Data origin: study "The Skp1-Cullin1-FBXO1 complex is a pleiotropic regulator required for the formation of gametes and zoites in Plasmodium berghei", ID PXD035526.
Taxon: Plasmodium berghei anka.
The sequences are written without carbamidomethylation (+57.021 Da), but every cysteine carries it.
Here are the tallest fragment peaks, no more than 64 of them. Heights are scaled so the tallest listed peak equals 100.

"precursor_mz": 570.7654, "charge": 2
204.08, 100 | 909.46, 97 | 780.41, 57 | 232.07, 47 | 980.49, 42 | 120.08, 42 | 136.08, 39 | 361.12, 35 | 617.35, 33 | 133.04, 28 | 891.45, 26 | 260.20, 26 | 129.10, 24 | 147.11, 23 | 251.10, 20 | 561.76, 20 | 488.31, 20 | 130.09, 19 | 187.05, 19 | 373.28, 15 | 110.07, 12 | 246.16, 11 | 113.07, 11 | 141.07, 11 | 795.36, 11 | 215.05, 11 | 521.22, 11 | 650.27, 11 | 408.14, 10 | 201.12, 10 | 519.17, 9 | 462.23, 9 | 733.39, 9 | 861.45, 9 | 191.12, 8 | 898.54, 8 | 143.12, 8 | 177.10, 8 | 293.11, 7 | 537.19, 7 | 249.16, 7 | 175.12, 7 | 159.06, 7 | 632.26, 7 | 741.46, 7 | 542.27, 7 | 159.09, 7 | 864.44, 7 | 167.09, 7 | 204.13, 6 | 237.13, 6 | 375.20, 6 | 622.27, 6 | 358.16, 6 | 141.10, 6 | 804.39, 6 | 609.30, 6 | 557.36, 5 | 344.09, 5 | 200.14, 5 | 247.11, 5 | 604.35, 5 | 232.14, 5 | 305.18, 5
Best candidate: CAEYEDLLK (prob. 99%)
Modifications: only the fixed ones
Formula: C49H77N11O18S
Precursor mass error: -0.6 ppm
Intensity explained: 65%
Neutral mass: 1139.516 Da
Fragment annotation: 129.10 = y1-H2O; 130.09 = y1-NH3; 133.04 = a1; 136.08 = imm(Y); 147.11 = y1; 204.08 = a2; 232.07 = b2; 260.20 = y2; 293.11 = int EY; 358.16 = int EDL; 361.12 = b3; 373.28 = y3; 408.14 = int YED; 488.31 = y4; 521.22 = int YEDL; 537.19 = int EYED; 561.76 = precursor-H2O(2+); 617.35 = y5; 780.41 = y6; 891.45 = y7-H2O; 909.46 = y7; 980.49 = y8